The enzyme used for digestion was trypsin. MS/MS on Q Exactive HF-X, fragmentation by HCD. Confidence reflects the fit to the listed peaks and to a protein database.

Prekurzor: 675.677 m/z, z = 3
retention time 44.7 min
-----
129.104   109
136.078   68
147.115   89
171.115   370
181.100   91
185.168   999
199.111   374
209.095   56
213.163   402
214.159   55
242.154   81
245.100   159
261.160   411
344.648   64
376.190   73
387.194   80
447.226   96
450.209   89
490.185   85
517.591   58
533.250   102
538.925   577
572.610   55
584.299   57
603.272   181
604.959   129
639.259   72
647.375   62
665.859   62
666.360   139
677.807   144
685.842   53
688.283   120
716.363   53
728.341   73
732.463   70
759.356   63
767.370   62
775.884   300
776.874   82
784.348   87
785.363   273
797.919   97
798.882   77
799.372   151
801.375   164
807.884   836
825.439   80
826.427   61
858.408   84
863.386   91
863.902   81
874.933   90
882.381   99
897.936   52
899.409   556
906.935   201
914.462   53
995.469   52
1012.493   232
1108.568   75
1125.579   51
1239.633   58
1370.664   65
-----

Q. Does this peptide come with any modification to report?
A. Yes. The peptide carries the following: oxidation on M6.

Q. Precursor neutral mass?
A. From (m/z − 1.00728) × 3 we get 2024.009 Da.

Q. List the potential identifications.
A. VLPTPM(ox)MNIINGGSHADNK
Probability: 95%
Next best: VLPTPMM(ox)NIINGGSHADNK, probability 5%

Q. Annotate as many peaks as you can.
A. 129.104 = y1-H2O+, 147.115 = y1+, 171.115 = internal PT-CO, 181.100 = internal PT-H2O, 185.168 = a2+, 199.111 = internal PT, 213.163 = b2+, 245.100 = internal PM(ox), 261.160 = y2+, 376.190 = y3+, 447.226 = y4+, 450.209 = y9++, 490.185 = internal PM(ox)MN, 572.610 = y16+++, 603.272 = internal PM(ox)MNI, 604.959 = y17+++, 685.842 = y13++, 728.341 = y7+, 759.356 = y14++, 775.884 = y15-CH4SO++, 785.363 = y8+, 798.882 = y15-H2O++, 799.372 = y15-NH3++, 807.884 = y15++, 858.408 = y16++, 874.933 = y17-CH4SO++, 882.381 = y9-NH3+, 897.936 = y17-H2O++, 899.409 = y9+, 906.935 = y17++, 995.469 = y10-NH3+, 1012.493 = y10+, 1125.579 = y11+, 1239.633 = y12+, 1370.664 = y13+